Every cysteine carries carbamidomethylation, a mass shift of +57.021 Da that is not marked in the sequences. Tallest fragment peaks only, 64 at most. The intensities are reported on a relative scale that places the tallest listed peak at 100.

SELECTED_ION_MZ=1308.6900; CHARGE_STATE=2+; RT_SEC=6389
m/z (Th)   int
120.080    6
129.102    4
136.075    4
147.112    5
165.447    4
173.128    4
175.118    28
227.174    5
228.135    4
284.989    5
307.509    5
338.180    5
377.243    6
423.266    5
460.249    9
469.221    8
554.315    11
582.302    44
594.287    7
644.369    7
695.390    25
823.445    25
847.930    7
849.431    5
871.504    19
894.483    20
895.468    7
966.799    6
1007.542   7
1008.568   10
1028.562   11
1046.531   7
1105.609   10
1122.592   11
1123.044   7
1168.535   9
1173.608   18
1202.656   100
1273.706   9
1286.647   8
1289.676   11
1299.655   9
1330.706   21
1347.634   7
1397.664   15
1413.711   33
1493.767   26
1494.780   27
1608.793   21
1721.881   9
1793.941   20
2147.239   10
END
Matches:
1) MLSHLLQALDYGAPPHGGIALGLDR as its M+1 isotope (0.90)
Explained intensity: 69%
Protein: Aspartate--tRNA ligase, mitochondrial (DARS2, Q6PI48)
Location: 563-587
Measured neutral mass: 2615.365 Da (M+1 peak)
Ions assigned: 136.08: imm(Y); 175.12: y1; 227.17: LL internal; 228.14: GGI internal; 338.18: LSH internal; 460.25: y4; 469.22: b4; 582.30: b5; 644.37: y6; 695.39: b6; 823.45: b7; 871.50: y9; 894.48: b8; 1008.57: y10; 1105.61: y11; 1122.59: b10; 1202.66: y12; 1273.71: y13; 1299.66: prec-NH3²⁺; 1330.71: y14; 1413.71: b13; 1493.77: y15; 1494.78: y15 iso1; 1608.79: y16; 1721.88: y17

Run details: Species: Homo sapiens. Sample details: run type: fraction series; strain: HEK293; material: cells; dose: 1 mg peptide; fraction: 03. The proteins underwent trypsin digestion. Fragmentation: HCD.